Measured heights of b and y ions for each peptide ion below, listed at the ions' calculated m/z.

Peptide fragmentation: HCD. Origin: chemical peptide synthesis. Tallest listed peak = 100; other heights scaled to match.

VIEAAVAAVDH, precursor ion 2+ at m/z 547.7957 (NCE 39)
156.0768 <87> <y1> / 213.1598 <64> <b2> /
256.6268 <1> <y5++> / 271.1037 <100> <y2> /
306.1610 <1> <y6++> / 342.2024 <16> <b3> /
370.1721 <35> <y3> / 413.2395 <5> <b4> /
441.2092 <29> <y4> / 484.2766 <3> <b5> /
512.2463 <33> <y5> / 583.3450 <1> <b6> /
611.3148 <10> <y6> / 682.3519 <8> <y7> /
753.3890 <8> <y8> / 882.4316 <8> <y9> /
995.5156 <1> <y10>

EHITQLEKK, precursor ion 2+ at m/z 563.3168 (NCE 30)
147.1128 <38> <y1> / 267.1088 <100> <b2> /
275.2078 <41> <y2> / 380.1928 <39> <b3> /
404.2504 <7> <y3> / 498.7955 <51> <y8++> /
517.3344 <8> <y4> / 645.3930 <5> <y5> /
722.3832 <14> <b6> / 746.4407 <78> <y6> /
851.4258 <27> <b7> / 859.5247 <100> <y7>

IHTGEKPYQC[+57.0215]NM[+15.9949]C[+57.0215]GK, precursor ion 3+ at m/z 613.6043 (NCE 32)
147.1128 <5> <y1> / 204.1343 <9> <y2> /
251.1503 <100> <b2> / 352.1979 <11> <b3> /
364.1649 <9> <y3> / 393.1406 <1> <y6++> /
409.2194 <1> <b4> / 457.1699 <1> <y7++> /
463.7402 <1> <b8++> / 511.2003 <4> <y4> /
538.2620 <3> <b5> / 587.2279 <14> <y9++> /
625.2432 <7> <y5> / 651.2754 <13> <y10++> /
664.8062 <1> <b11++> / 666.3569 <2> <b6> /
715.7967 <2> <y11++> / 738.3239 <1> <b12++> /
744.3074 <20> <y12++> / 785.2739 <16> <y6> /
794.8313 <82> <y13++> / 846.8500 <1> <b14++> /
863.3607 <5> <y14++> / 913.3325 <7> <y7> /
926.4730 <1> <b8> / 1076.3958 <5> <y8> /
1173.4486 <34> <y9> / 1301.5436 <1> <y10>

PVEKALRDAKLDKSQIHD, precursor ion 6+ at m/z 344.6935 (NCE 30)
134.0448 <30> <y1> / 197.1284 <38> <b2> /
271.1037 <100> <y2> / 303.8433 <14> <b8+++> /
326.1711 <20> <b3> / 364.1903 <11> <y6++> /
370.2206 <7> <b10+++> / 384.1878 <24> <y3> /
385.5436 <13> <y10+++> / 421.7038 <23> <y7++> /
446.2576 <7> <b12+++> / 454.2660 <4> <b4> /
455.2613 <8> <b8++> / 478.2458 <24> <y8++> /
490.7798 <6> <b9++> / 513.6144 <5> <y13+++> /
537.2934 <8> <y14+++> / 542.2933 <6> <y9++> /
599.2784 <31> <y5> / 727.3734 <8> <y6> /
842.4003 <8> <y7>

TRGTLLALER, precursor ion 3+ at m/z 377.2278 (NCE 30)
158.0924 <4> <b3++> / 175.1190 <33> <y1> /
208.6162 <1> <b4++> / 209.1264 <3> <y3++> /
244.6450 <1> <y4++> / 258.1561 <3> <b2> /
265.1583 <1> <b5++> / 301.1870 <1> <y5++> /
304.1616 <25> <y2> / 315.1775 <2> <b3> /
416.2252 <24> <b4> / 417.2456 <49> <y3> /
478.2822 <4> <b9++> / 488.2827 <100> <y4> /
529.3093 <80> <b5> / 601.3668 <18> <y5> /
642.3933 <17> <b6> / 713.4304 <6> <b7> /
714.4509 <2> <y6>

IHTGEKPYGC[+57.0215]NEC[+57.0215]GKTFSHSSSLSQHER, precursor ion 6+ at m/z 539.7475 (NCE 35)
175.1190 <41> <y1> / 251.1503 <100> <b2> /
286.1472 <3> <y7+++> / 304.1616 <35> <y2> /
328.6592 <15> <y5++> / 352.1979 <10> <b3> /
385.2012 <6> <y6++> / 389.8549 <4> <y10+++> /
418.8656 <3> <y11+++> / 428.7172 <12> <y7++> /
441.2205 <66> <y3> / 472.2332 <10> <y8++> /
492.2509 <6> <b9++> / 501.5709 <4> <y13+++> /
515.7493 <19> <y9++> / 538.2620 <7> <b5> /
563.2764 <7> <y15+++> / 569.2791 <28> <y4> /
572.2662 <5> <b10++> / 584.2787 <16> <y10++> /
611.6067 <3> <b16+++> / 616.6199 <5> <y16+++> /
627.7947 <10> <y11++> / 629.2877 <8> <b11++> /
656.3110 <75> <y5> / 697.6484 <3> <y18+++> /
701.3289 <8> <y12++> / 751.8528 <13> <y13++> /
764.3371 <4> <b20+++> / 769.3951 <20> <y6> /
769.9991 <3> <y20+++> / 815.9003 <3> <y14++> /
824.3536 <4> <y21+++> / 844.4109 <7> <y15++> /
856.4272 <25> <y7> / 866.3825 <3> <b15++> /
924.4263 <5> <y16++> / 943.4592 <26> <y8> /
1030.4912 <34> <y9> / 1154.4951 <3> <y20++> /
1167.5502 <4> <y10> / 1254.5822 <4> <y11>

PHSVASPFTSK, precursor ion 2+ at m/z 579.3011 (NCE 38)
147.1128 <17> <y1> / 234.1448 <26> <y2> /
235.1190 <100> <b2> / 290.1479 <1> <b6++> /
322.1510 <9> <b3> / 335.1925 <34> <y3> /
338.6743 <2> <b7++> / 421.2194 <3> <b4> /
482.2609 <11> <y4> / 492.2565 <4> <b5> /
530.7747 <6> <y10++> / 579.3137 <57> <y5> /
666.3457 <11> <y6> / 676.3413 <1> <b7> /
737.3828 <10> <y7> / 823.4097 <1> <b8> /
836.4512 <8> <y8> / 923.4833 <18> <y9> /
1060.5422 <2> <y10>

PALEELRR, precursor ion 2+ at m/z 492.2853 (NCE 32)
169.0972 <91> <b2> / 175.1190 <100> <y1> /
282.1812 <27> <b3> / 287.1770 <12> <y4++> /
331.2201 <7> <y2> / 351.6983 <5> <y5++> /
408.2403 <37> <y6++> / 411.2238 <20> <b4> /
443.7589 <49> <y7++> / 444.3041 <17> <y3> /
540.2664 <15> <b5> / 573.3467 <21> <y4> /
653.3505 <5> <b6> / 702.3893 <27> <y5> /
809.4516 <47> <b7> / 815.4734 <31> <y6> /
886.5105 <24> <y7>